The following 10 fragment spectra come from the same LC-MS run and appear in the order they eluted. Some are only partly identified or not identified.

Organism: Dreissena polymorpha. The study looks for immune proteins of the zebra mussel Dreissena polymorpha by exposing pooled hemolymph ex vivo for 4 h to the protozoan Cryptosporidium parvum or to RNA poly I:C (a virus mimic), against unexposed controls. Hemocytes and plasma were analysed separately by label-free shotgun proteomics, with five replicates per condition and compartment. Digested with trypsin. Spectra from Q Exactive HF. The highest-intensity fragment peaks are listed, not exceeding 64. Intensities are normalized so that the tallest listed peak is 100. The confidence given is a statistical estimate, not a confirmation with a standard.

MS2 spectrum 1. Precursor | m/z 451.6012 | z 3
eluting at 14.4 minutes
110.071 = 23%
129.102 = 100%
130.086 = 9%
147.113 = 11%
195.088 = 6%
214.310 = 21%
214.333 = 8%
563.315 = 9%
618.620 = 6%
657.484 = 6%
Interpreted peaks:
ion	m/z
y1+ +K	147.113
b2++ +KK	129.102
y1-NH3+	130.086
Candidate: KKPDFKEFLAK as its M+2 isotope - low, 60%
Measured neutral mass: 1351.782 Da (M+2 peak)

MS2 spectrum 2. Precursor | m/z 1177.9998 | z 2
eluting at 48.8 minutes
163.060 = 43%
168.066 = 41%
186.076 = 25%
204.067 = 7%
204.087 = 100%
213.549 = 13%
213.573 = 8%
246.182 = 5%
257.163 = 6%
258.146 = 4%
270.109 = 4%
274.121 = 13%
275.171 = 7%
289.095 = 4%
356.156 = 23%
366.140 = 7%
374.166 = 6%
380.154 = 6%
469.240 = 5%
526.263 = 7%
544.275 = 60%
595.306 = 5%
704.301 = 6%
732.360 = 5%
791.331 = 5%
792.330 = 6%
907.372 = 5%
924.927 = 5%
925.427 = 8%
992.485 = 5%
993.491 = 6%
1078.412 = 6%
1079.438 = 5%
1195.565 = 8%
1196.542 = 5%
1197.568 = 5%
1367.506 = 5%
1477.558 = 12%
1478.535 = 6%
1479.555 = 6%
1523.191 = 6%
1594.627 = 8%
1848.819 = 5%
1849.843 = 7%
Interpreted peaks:
ion	m/z
y2+ +QK	275.171
y5+ +PGD	544.275
y6+ +C(cam)	704.301
y7+ +S	791.331
y10+ +GDD	1078.412
b4+	374.166
y2-H2O+	257.163
y2-NH3+	258.146
y5-H2O+	526.263
b4-H2O+	356.156
b5-H2O+	469.240
int. PGD	270.109
y7+ M+1	792.330
Candidate: GTNTIC(cam)LVQC(cam)QGDDSC(cam)PGDQK as its M+2 isotope - moderate, 65%; or GTNTIC(cam)LVEC(cam)QGDDSC(cam)PGDQK as its M+1 isotope - very low, 20%
Different peptides fit this precursor.
Measured neutral mass: 2353.985 Da (M+2 peak)

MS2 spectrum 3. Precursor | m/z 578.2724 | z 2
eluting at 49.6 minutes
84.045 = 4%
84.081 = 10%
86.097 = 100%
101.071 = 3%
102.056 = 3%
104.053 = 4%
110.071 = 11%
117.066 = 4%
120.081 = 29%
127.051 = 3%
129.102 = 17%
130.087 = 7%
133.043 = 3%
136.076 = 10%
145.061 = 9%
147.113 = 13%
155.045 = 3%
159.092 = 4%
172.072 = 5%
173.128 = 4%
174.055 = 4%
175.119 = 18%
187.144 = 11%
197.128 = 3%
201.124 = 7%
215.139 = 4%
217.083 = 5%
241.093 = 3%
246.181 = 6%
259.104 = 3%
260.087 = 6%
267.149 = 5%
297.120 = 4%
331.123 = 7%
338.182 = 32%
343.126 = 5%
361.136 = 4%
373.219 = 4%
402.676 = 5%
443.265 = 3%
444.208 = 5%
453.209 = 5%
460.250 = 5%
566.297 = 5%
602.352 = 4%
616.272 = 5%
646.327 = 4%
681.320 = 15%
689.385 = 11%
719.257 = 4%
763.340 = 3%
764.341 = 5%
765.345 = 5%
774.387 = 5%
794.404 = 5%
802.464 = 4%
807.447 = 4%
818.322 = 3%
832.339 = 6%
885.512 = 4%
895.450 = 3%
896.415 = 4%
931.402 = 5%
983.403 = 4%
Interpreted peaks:
ion	m/z
y1+ +R	175.119
y2+ +Y	338.182
y3+ +D	453.209
y4+ +I	566.297
y5+ +D	681.320
y6+ +I	794.404
y7+ +T	895.450
b2+ +SG	145.061
b3+ +D	260.087
b4+ +T	361.136
b2-H2O+	127.051
b4-H2O+	343.126
a2+	117.066
int. TI-CO	187.144
int. TI-H2O	197.128
int. TI	215.139
int. DT	217.083
immonium L/I	86.097
immonium Y	136.076
Candidate: SGDTIDIDYR as its M+1 isotope - very high, 99%
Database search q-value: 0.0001; Protein: Chitin-binding type-2 domain-containing protein (DPMN_002023, A0A9D4MM16); Protein positions: 36-45; Measured neutral mass: 1154.530 Da (M+1 peak)

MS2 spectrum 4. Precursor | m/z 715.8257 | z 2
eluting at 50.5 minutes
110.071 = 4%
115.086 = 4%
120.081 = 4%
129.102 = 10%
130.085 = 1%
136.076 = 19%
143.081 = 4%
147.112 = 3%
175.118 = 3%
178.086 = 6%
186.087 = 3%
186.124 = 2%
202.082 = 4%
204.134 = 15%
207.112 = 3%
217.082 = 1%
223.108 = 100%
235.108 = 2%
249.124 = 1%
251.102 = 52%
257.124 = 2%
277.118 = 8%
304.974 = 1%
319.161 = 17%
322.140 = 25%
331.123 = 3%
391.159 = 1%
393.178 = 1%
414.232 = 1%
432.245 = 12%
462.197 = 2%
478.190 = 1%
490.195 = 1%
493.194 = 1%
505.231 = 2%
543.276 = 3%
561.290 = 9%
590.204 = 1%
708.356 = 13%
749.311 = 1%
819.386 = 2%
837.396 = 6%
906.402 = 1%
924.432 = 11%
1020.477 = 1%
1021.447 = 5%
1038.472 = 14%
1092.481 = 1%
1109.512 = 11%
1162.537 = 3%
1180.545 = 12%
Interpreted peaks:
ion	m/z
y1+ +K	147.112
y2+ +G	204.134
y3+ +N(deam)	319.161
y4+ +L	432.245
y5+ +E	561.290
y6+ +F	708.356
y7+ +E	837.396
y8+ +S	924.432
y9+ +N	1038.472
y10+ +A	1109.512
y11+ +A	1180.545
b2+ +SY	251.102
b3+ +A	322.140
b4+ +A	393.178
y1-H2O+	129.102
y1-NH3+	130.085
y2-H2O+	186.124
y4-H2O+	414.232
y5-H2O+	543.276
y7-H2O+	819.386
y9-NH3+	1021.447
y10-NH3+	1092.481
y11-H2O+	1162.537
b5-NH3+	490.195
a2+	223.108
int. AA-CO	115.086
int. AA	143.081
int. AN	186.087
int. NS	202.082
int. YA-CO	207.112
int. SE	217.082
int. YA	235.108
int. EF-CO	249.124
int. AAN	257.124
int. EF	277.118
int. NSE	331.123
int. NSEF	478.190
int. SEFE	493.194
int. FELN(deam)	505.231
immonium F	120.081
immonium Y	136.076
Candidate: SYAANSEFELN(deam)GK - very high, 99%
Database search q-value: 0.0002; Protein: Uncharacterized protein (DPMN_031324, A0A9D4RH80); Protein positions: 2303-2315; Measured neutral mass: 1429.637 Da

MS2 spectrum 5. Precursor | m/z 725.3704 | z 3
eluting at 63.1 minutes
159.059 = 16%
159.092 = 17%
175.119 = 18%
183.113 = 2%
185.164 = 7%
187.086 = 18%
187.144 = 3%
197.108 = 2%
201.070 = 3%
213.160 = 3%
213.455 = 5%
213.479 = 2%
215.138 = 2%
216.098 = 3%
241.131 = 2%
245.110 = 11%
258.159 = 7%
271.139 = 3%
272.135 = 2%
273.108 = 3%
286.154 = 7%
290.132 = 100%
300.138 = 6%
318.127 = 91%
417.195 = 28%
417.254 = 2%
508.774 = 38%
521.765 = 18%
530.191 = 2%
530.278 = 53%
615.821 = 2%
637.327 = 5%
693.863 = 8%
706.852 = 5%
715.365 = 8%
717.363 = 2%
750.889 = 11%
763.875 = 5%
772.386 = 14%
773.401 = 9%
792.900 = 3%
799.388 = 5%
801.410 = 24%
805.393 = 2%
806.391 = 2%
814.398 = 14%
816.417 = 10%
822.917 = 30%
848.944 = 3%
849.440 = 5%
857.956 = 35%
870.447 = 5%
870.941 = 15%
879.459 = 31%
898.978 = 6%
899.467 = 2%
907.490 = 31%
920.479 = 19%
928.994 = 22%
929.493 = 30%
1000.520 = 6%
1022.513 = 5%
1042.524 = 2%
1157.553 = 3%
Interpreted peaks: -
Candidate: none found
Measured neutral mass: 2173.089 Da

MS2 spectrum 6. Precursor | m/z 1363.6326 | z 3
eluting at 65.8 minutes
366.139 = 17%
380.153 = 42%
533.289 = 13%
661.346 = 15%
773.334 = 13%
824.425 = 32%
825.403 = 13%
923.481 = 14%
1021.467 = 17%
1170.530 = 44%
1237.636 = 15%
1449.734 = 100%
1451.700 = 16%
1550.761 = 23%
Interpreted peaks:
ion	m/z
y5+	533.289
y6+ +Q	661.346
y7+ +Y	824.425
y8+ +V	923.481
y11+ +NSL	1237.636
y13+ +PD	1449.734
y14+ +T	1550.761
b10+	1021.467
Candidate: TFSGDSNVNVEVKQDGGGEHM(ox)FSVTPDNSLVYQSADLK as its M+1 isotope - low, 50%
Measured neutral mass: 4087.876 Da (M+1 peak)

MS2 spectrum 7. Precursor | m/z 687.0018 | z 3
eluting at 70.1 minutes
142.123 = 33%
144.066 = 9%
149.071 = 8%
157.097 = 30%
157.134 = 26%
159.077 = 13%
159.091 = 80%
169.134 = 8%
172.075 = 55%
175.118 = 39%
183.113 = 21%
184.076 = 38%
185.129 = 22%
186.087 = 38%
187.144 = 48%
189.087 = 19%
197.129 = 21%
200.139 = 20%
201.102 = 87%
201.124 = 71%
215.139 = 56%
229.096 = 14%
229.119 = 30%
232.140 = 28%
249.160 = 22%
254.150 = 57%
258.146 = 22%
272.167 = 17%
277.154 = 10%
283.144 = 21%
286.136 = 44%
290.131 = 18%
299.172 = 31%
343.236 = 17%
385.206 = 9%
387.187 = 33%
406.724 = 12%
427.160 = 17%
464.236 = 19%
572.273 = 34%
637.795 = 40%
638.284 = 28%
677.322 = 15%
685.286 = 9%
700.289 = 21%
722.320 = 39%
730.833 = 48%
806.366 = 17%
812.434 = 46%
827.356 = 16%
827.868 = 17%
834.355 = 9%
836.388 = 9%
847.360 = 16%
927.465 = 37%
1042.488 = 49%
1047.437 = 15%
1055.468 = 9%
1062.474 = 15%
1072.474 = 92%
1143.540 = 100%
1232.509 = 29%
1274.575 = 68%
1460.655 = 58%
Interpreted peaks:
ion	m/z
y1+ +R	175.118
y2+ +G	232.140
y7+	812.434
y7++	406.724
y8+ +D	927.465
y8++	464.236
y9+ +D	1042.488
y10+ +T	1143.540
y10++	572.273
y11+ +M	1274.575
y11++	637.795
y12+ +W	1460.655
y12++	730.833
b2+ +IT	215.139
y12-NH3++	722.320
b2-H2O+	197.129
b3-H2O+	254.150
a2+	187.144
int. GV	157.097
int. TG	159.077
int. VE-CO	201.124
int. VE	229.119
int. TGV	258.146
int. GVEV	385.206
int. TGVE	387.187
immonium W	159.091
Candidate: ITGVEVWMTDDSSH(cam)LVGR - moderate, 70%
Measured neutral mass: 2057.984 Da

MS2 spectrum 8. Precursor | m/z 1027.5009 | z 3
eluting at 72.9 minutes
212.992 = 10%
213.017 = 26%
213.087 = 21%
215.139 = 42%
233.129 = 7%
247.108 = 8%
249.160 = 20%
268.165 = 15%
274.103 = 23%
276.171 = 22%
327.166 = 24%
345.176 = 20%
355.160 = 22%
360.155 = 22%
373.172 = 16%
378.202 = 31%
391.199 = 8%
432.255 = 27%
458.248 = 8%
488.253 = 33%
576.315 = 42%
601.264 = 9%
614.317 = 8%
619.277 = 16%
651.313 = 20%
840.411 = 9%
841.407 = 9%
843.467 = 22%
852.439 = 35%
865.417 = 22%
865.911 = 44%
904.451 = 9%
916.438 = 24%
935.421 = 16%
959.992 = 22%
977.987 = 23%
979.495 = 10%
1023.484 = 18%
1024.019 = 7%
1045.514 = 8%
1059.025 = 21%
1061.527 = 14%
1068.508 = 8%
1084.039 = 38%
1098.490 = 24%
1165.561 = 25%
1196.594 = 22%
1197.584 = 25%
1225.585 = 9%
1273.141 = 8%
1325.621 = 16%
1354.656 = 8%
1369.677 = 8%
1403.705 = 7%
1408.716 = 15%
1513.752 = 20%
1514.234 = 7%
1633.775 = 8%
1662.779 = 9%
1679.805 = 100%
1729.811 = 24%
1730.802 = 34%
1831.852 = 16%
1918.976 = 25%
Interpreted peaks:
ion	m/z
y3+ +REK	432.255
y7+	935.421
y8+ +Y	1098.490
y10+ +QV	1325.621
y14+	1679.805
y14++	840.411
y15++ +K	904.451
y16++ +F	977.987
y18++ +PD	1084.039
y19++ +Y	1165.561
y23++	1403.705
b3+ +ESG	274.103
b4+ +V	373.172
y14-NH3+	1662.779
b4-H2O+	355.160
b6-H2O+	619.277
a4+	345.176
int. PDF	360.155
int. YTI	378.202
int. DFK	391.199
int. PDFK	488.253
Candidate: ESGVYTIYPDFKPSGLQVYC(cam)EVDREK as its M+1 isotope - high, 90%
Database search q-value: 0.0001; Protein: Fibrinogen C-terminal domain-containing protein (DPMN_165562, A0A9D4EXU6); Protein positions: 210-235; Measured neutral mass: 3079.481 Da (M+1 peak)

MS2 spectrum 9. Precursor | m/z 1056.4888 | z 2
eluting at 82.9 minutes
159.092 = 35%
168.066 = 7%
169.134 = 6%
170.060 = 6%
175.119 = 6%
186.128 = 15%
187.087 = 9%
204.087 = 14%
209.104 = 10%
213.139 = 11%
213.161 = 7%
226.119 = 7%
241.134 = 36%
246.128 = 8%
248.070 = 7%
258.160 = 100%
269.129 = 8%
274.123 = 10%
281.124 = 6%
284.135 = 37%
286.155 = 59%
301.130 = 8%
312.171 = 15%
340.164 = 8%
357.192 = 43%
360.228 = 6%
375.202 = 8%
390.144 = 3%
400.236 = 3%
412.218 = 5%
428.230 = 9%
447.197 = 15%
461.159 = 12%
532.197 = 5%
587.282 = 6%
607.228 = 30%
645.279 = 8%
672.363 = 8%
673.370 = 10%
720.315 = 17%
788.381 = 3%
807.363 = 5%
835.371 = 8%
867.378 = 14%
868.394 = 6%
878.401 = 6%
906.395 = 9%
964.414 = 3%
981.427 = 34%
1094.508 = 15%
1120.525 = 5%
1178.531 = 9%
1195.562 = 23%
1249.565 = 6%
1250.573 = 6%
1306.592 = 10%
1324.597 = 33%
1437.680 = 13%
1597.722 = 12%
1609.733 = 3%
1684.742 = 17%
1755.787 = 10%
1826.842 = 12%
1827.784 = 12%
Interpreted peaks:
ion	m/z
y3+ +HAG	284.135
y4+ +Y	447.197
y5+ +C(cam)	607.228
y6+ +L	720.315
y7+ +F	867.378
y8+ +N	981.427
y9+ +I	1094.508
y10+ +T	1195.562
y11+ +E	1324.597
y13+ +C(pam)V	1597.722
y14+ +S	1684.742
y15+ +A	1755.787
y15++	878.401
y16+ +A	1826.842
b2+ +WV	286.155
b3+ +A	357.192
b4+ +A	428.230
b7+ +SC(pam)V	788.381
y8-NH3+	964.414
y10-NH3+	1178.531
y11-H2O+	1306.592
a2+	258.160
a4+	400.236
int. HA	209.104
int. C(pam)V-CO	246.128
int. C(pam)V	274.123
int. YH	301.130
int. INF	375.202
int. C(cam)YH	461.159
int. C(cam)YHA	532.197
immonium W	159.092
Candidate: WVAASC(pam)VETINFLC(cam)YHAG - moderate, 75%
Measured neutral mass: 2110.963 Da

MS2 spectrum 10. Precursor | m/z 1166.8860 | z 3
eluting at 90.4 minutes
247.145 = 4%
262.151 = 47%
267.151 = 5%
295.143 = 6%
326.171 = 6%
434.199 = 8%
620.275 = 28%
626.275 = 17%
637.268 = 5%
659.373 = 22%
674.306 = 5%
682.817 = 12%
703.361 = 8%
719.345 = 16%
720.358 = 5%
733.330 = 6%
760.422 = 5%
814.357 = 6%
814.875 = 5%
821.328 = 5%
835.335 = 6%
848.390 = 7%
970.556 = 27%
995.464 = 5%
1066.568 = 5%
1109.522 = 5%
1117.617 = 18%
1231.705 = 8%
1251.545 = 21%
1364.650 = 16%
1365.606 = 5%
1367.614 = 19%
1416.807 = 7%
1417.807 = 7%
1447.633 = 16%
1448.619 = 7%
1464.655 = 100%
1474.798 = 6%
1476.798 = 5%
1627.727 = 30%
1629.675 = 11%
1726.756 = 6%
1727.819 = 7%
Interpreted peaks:
ion	m/z
y2+ +SR	262.151
y4+ +GD	434.199
y5+ +W	620.275
y6+ +V	719.345
y7+ +E	848.390
y8+ +F	995.464
y9+ +N	1109.522
y12+ +SNG	1367.614
y13+ +P	1464.655
y14+ +Y	1627.727
y14++	814.357
y15+ +V	1726.756
b13+	1251.545
b14+ +L	1364.650
y13-NH3+	1447.633
b8-H2O+	835.335
int. FV	247.145
int. FF-CO	267.151
int. FF	295.143
Candidate: INSGGC(cam)YTVGGQGLLFFVYPSNGNFEVWGDSR as its M+1 isotope - high, 90%
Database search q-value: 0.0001; Protein: galactosylceramidase (DPMN_165267, A0A9D4IWE6); Protein positions: 528-559; Measured neutral mass: 3497.636 Da (M+1 peak)